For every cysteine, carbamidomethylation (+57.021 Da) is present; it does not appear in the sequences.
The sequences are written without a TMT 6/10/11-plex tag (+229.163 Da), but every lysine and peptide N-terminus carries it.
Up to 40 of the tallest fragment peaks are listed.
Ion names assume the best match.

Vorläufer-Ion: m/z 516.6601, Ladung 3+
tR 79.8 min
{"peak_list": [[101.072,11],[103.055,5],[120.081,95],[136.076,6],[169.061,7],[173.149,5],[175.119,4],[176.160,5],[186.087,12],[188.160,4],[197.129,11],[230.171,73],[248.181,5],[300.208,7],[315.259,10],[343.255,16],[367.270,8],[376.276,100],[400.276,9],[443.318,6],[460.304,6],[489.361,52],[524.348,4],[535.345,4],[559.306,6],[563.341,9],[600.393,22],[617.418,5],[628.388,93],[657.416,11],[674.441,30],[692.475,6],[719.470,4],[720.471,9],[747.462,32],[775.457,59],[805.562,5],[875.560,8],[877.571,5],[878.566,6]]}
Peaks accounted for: y1 at 376.276 | y2 at 489.361 | y3 at 617.418 | y4 at 674.441 | b1 at 343.255 | b2 at 400.276 | b4 at 628.388 | b5 at 775.457 | y3-NH3 at 600.393 | y4-NH3 at 657.416 | a1 at 315.259 | a5 at 747.462 | int GQ at 186.087 | imm Q at 101.072 | imm F at 120.081 | cleaved tag at 230.171
Proposed peptides:
  IGDLFVGQLK	firm
Chemical formula: C67[13C]8H124N14[15N]2O18
Monoisotopic mass: 1546.9489 Da
Precursor mass error: +6.2 ppm
Backbone bonds with an ion: 8 of 9
Taxon: Mus musculus
Precursor neutral mass: 1546.958 Da
Stretches of unproven order: D3-L4

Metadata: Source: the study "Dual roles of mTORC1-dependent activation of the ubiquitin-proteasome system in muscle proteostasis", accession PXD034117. Sample source (organism): Mus musculus. The sample: material: skeletal muscle. The digest was prepared with trypsin. For these measurements the instrument was Q Exactive HF.